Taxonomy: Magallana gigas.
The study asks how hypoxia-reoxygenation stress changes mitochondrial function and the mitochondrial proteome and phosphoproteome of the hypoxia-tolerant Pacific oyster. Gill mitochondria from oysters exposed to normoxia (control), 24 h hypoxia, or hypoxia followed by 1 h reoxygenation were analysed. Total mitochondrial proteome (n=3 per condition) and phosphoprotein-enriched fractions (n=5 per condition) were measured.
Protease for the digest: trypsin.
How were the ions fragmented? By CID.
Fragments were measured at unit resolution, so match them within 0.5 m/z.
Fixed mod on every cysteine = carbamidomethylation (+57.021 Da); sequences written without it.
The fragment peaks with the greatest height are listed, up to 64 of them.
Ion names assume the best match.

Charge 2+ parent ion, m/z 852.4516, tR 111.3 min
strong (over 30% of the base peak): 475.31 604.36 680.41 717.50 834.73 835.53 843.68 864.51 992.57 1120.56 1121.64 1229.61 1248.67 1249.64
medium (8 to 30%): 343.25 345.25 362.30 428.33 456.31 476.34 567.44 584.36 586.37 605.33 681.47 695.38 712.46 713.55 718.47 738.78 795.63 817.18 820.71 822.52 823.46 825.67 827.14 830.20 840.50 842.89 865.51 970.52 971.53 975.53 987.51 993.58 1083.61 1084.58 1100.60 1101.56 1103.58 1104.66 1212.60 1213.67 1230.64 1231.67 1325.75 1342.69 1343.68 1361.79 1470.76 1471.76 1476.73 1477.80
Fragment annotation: 343.25 b3, 362.30 y3, 428.33 a4, 456.31 b4, 475.31 y4, 476.34 y4 isotope, 584.36 b5, 586.37 y5-H2O, 604.36 y5, 605.33 y5 isotope, 695.38 b6-NH3, 712.46 b6, 713.55 b6 isotope, 717.50 y6, 718.47 y6 isotope, 822.52 b7-H2O, 823.46 b7-NH3, 840.50 b7, 843.68 precursor-H2O 2+, 864.51 y7, 865.51 y7 isotope, 970.52 b8-NH3, 971.53 b8-NH3 isotope, 975.53 y8-NH3, 987.51 b8, 992.57 y8, 993.58 y8 isotope, 1083.61 b9-NH3, 1084.58 b9-NH3 isotope, 1100.60 b9, 1101.56 b9 isotope, 1103.58 y9-NH3, 1104.66 y9-NH3 isotope, 1120.56 y9, 1121.64 y9 isotope, 1212.60 b10-NH3, 1213.67 b10-NH3 isotope, 1229.61 b10, 1248.67 y10, 1249.64 y10 isotope, 1325.75 b11-NH3, 1342.69 b11, 1343.68 b11 isotope, 1361.79 y11, 1470.76 b12, 1471.76 b12 isotope, 1476.73 y12, 1477.80 y12 isotope
Putative peptide: LNDLQQQFLELQSK
Reliability: 99%
Molecular formula: C75H122N20O25
Monoisotopic mass: 1702.8890 Da
Bond coverage: 11 of 13
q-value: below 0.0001
Measured neutral mass: 1702.889 Da